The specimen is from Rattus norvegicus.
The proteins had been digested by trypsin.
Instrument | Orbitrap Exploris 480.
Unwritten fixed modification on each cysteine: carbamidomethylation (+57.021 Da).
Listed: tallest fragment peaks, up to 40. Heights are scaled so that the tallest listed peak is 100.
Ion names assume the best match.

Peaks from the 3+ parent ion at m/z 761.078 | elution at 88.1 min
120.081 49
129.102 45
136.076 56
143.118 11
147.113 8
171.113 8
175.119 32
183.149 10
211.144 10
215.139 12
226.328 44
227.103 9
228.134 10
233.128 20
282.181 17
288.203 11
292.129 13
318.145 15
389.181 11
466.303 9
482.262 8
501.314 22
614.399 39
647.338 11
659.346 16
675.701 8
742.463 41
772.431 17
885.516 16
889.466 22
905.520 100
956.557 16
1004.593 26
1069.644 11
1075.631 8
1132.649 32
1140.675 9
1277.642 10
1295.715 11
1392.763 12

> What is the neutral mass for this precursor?
Multiplying (m/z − 1.00728) by 3 gives a neutral mass of 2280.212 Da.

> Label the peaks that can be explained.
175.119 = y1 +R | 288.203 = y2 +L | 501.314 = y4 +NV | 614.399 = y5 +I | 742.463 = y6 +Q | 905.520 = y7 +Y | 1004.593 = y8 +V | 1075.631 = y9 +A | 1132.649 = y10 +G | 1295.715 = y11 +Y | 1392.763 = y12 +P | 889.466 = b7 | 1277.642 = b11 | 482.262 = b4-H2O | 215.139 = a2 | 143.118 = internal-AV-CO | 171.113 = internal-AV | 227.103 = internal-EP | 228.134 = internal-IN | 292.129 = internal-YQ | 318.145 = internal-PYG | 389.181 = internal-PYGA | 120.081 = imm(F) | 136.076 = imm(Y)

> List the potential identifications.
1. ELKELFEPYGAVYQINVLR | secure

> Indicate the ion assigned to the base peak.
The peak at m/z 905.520 belongs to y7, i.e. the last 7 residues (YQINVLR), charge 1+.

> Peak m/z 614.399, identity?
mz=614.399; ion=y5; description=the last 5 residues (INVLR), charge 1+